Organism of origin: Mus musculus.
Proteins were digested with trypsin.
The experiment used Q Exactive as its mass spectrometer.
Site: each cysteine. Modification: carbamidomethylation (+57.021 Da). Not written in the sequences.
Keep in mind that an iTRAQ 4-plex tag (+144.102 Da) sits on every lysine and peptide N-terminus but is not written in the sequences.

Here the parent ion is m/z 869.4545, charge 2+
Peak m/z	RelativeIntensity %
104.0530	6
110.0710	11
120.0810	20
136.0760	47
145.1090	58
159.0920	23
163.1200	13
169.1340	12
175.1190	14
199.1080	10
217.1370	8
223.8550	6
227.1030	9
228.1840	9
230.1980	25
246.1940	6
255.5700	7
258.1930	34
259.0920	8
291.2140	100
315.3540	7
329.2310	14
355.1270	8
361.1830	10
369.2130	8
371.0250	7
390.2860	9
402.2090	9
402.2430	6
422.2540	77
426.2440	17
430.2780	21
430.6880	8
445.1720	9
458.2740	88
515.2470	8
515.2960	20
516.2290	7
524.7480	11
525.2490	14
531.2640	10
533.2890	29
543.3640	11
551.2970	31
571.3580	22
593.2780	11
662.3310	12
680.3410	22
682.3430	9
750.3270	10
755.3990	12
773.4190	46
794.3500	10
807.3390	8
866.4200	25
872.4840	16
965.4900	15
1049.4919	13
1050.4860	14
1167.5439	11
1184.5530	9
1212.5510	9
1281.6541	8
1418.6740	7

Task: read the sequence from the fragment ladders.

From precursor m/z 869.4545 and charge 2+, the neutral mass comes to 1736.894 Da.

In the y series, reading runs from the C-terminus and begins at water plus a proton (19.018):
y1 291.2140: +272.1962 = K(+144.10)
y2 422.2540: +131.0400 = M
y3 551.2970: +129.0430 = E
y4 680.3410: +129.0440 = E
y5 866.4200: +186.0790 = W
y6 965.4900: +99.0700 = V
y8 1167.5439: +202.0539 = perhaps D + S (order unknown)
Between the last y ion and the whole peptide (MH+): 570.36 = a gap that this step does not resolve

Here is the b series, read from the N-terminus and starting from a proton (1.007):
b1 258.1930: +257.1857 = L/I with the terminal +144.10
b2 329.2310: +71.0380 = A
b3 458.2740: +129.0430 = E
b4 571.3580: +113.0840 = L/I
b6 773.4190: +202.0610 = perhaps A + M, or D + S (order unknown)
b7 872.4840: +99.0650 = V

Together the steps give LAEL(202.0610 Da)VWEEMK, with each open stretch written as its mass. L stands for leucine or isoleucine, which have the same mass.

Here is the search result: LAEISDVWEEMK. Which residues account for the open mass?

Gap 202.0610 -> SD (202.059)
Its calculated mass is 1736.890 Da, and the precursor gives 1736.894.

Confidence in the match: firm, 99%
Assigned peaks:
mz,ion
291.2140,y1+
458.2740,b3+
422.2540,y2+
145.1090,tag ion
773.4190,b6+
258.1930,b1+
551.2970,y3+
533.2890,y3-H2O+
230.1980,a1+
866.4200,y5+
159.0920,immonium W
571.3580,b4+
680.3410,y4+
430.2780,a3+
872.4840,b7+
965.4900,y6+
329.2310,b2+
755.3990,b6-H2O+
662.3310,y4-H2O+
1167.5439,y8+
543.3640,a4+
445.1720,internal-WEE
259.0920,internal-EE
104.0530,immonium M